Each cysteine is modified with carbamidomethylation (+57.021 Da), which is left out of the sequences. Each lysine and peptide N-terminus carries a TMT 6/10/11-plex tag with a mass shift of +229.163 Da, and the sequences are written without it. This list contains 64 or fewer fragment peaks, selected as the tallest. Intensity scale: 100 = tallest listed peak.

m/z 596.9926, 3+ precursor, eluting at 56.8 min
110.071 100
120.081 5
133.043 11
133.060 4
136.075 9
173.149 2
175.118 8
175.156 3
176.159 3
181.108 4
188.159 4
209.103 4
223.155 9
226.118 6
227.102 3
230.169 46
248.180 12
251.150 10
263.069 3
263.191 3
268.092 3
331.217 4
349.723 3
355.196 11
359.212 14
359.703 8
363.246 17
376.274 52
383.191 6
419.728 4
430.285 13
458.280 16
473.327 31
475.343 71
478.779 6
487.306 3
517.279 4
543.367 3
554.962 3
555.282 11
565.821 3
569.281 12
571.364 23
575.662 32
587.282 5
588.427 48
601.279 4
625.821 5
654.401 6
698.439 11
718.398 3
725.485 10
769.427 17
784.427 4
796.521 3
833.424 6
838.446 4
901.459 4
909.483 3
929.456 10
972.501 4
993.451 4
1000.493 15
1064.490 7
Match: EVLM[+15.9949]DCAHLVK
Conf.: 99%
Mods: oxidation on M4 | Explained intensity: 74% | Cleavages seen: 10 of 10 | From protein: Coiled-coil domain-containing protein 25 (Ccdc25, Q78PG9) | Order not fixed by the main ion series: none
Peak annotations: y1 (376.274); y2 (475.343); y3 (588.427); y4 (725.485); y4++ (363.246); y5 (796.521); y6++ (478.779); b1 (359.212); b2 (458.280); b3 (571.364); b4 (718.398); b5 (833.424); b6 (993.451); b7 (1064.490); b8++ (601.279); b4-CH4SO (654.401); b5-CH4SO (769.427); b6-CH4SO (929.456); b7-CH4SO (1000.493); a1 (331.217); a2 (430.285); a3 (543.367); precursor-CH4SO+++ (575.662); internal AH-CO (181.108); internal AH (209.103); internal HL-CO (223.155); internal HL (251.150); internal M[+15.9949]D (263.069); H immonium (110.071); C(cam) immonium (133.043); cleaved tag (230.169)

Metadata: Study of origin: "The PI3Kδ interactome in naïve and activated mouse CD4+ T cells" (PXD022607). Sample source (organism): Mus musculus. Sample details: material: CD4+ T cell blasts; extract: streptavidin affinity purification; mixed: p110δ-AviTag vs control pull-down, unstimulated vs TCR-stimulated. Proteins were digested with trypsin. The fragmentation method was HCD, and the measurements were made on Q Exactive Plus.